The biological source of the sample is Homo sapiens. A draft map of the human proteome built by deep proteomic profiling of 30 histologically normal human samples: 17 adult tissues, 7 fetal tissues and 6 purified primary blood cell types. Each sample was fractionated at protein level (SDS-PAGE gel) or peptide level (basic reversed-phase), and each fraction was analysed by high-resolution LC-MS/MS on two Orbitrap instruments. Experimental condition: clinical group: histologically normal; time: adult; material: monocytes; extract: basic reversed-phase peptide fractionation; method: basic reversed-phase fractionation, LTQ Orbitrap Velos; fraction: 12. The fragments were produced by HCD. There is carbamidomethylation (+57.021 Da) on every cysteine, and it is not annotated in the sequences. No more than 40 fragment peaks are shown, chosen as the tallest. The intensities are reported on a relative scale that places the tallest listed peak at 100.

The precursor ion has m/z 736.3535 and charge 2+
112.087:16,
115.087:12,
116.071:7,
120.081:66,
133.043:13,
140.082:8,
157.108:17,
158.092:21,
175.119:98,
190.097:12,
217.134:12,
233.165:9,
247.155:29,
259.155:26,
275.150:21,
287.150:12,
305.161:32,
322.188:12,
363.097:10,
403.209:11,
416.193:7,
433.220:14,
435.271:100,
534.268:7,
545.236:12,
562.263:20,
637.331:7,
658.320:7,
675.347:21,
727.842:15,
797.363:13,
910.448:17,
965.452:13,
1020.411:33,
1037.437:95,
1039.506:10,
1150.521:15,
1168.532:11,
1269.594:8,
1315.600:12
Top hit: RFEELCSDLFR
ID confidence: 99%
PTMs: only the fixed ones
Molecular formula: C64H98N18O20S
Theoretical neutral mass: 1470.6925 Da
Explained intensity: 80%
Backbone bonds with an ion: 9 of 10
Precursor neutral mass: 1470.692 Da
Order taken from the database: S7-D8
Labelled peaks: y1 (175.119) | y2 (322.188) | y3 (435.271) | y5 (637.331) | y6 (797.363) | y7 (910.448) | y9 (1168.532) | y10 (1315.600) | b3 (433.220) | b4 (562.263) | b5 (675.347) | b8 (1037.437) | b9 (1150.521) | y1-18 (157.108) | y1-17 (158.092) | y2-17 (305.161) | b2-17 (287.150) | b3-17 (416.193) | b4-17 (545.236) | b5-17 (658.320) | b8-17 (1020.411) | a4 (534.268) | precursor-17^2+ (727.842) | int. CSD (363.097) | R-17 immonium (112.087) | F immonium (120.081) | C(cam) immonium (133.043)